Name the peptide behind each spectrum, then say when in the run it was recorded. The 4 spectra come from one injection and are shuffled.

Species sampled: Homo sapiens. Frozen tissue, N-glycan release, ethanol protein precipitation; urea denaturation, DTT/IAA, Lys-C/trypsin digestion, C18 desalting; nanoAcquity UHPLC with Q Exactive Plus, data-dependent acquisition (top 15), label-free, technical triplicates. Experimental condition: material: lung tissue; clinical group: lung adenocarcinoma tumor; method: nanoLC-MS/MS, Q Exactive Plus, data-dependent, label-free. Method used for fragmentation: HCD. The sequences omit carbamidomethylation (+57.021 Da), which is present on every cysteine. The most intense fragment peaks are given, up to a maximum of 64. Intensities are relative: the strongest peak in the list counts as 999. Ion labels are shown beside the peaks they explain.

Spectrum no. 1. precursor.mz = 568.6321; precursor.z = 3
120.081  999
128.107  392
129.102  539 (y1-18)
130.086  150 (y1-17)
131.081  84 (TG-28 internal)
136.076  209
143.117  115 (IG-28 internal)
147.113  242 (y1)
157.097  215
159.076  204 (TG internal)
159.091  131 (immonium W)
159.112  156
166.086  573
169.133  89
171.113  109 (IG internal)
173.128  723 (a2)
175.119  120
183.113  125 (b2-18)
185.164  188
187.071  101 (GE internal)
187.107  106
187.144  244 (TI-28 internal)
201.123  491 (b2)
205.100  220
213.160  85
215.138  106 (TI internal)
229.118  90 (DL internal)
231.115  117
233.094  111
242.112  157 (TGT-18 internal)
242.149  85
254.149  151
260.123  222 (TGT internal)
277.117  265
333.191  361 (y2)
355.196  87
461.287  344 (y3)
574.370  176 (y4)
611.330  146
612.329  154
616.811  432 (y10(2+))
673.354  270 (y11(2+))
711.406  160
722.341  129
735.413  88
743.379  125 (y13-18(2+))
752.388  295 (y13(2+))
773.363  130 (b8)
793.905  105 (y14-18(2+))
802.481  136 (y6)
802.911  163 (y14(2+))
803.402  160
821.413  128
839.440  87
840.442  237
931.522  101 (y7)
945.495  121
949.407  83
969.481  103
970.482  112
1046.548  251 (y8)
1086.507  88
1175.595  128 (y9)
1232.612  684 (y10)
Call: VTGTIGEDEDLIKWK
Confidence: very strong, 99%
RT (min): 63.1

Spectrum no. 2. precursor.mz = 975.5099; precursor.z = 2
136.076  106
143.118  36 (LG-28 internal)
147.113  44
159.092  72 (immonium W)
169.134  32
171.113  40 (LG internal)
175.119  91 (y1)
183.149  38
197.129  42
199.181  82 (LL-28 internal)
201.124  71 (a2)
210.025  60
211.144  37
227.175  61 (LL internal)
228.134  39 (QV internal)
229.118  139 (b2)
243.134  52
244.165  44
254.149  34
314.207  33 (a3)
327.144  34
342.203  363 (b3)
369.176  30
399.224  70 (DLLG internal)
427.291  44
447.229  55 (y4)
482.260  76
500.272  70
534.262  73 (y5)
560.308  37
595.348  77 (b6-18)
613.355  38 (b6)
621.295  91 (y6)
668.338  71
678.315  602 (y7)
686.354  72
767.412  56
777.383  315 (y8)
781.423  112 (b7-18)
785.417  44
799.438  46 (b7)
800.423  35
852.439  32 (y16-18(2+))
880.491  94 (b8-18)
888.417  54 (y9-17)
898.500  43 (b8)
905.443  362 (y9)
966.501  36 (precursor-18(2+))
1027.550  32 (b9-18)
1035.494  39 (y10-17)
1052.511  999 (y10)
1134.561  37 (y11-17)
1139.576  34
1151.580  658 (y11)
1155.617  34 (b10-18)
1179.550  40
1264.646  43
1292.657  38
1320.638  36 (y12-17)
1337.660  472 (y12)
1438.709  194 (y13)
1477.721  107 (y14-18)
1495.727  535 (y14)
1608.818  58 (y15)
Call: LDLLGTWVFQVGSSGSQR
Confidence: very strong, 99%
RT (min): 97.0

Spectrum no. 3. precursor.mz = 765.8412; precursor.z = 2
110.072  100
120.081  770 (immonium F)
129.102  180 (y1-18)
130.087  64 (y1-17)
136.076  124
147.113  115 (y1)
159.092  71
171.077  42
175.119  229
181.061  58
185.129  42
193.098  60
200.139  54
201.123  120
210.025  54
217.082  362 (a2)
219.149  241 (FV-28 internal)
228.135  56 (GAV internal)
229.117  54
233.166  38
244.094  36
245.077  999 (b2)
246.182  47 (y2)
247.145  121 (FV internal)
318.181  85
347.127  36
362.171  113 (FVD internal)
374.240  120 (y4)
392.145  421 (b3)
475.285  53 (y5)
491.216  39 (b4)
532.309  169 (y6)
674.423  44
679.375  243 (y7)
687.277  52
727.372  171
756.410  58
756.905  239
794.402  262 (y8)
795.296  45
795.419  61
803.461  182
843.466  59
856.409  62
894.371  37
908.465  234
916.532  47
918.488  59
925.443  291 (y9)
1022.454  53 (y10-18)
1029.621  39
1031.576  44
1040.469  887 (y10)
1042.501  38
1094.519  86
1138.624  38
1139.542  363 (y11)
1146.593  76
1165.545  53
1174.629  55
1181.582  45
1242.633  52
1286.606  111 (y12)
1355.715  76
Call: DEFVDMDFGTGAVK
Confidence: very strong, 99%
RT (min): 70.0

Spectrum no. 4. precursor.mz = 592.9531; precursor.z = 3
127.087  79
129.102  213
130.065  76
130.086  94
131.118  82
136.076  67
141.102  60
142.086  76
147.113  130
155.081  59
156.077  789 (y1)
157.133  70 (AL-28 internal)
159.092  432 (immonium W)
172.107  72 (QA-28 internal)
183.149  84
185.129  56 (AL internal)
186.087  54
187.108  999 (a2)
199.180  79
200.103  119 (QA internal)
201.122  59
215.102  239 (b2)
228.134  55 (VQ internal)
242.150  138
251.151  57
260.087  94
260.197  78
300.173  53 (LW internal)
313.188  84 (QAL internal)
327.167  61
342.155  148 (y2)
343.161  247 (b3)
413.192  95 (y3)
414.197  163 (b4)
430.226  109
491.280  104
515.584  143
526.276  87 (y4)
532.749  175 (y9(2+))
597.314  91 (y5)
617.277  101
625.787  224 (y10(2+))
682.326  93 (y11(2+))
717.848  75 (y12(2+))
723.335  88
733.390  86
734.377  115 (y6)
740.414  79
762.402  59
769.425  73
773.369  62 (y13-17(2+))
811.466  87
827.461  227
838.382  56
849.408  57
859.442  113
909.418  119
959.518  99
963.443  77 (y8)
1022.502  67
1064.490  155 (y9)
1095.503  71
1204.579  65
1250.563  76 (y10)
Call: DVQALWTNDHALAWH
Confidence: very strong, 99%
RT (min): 73.8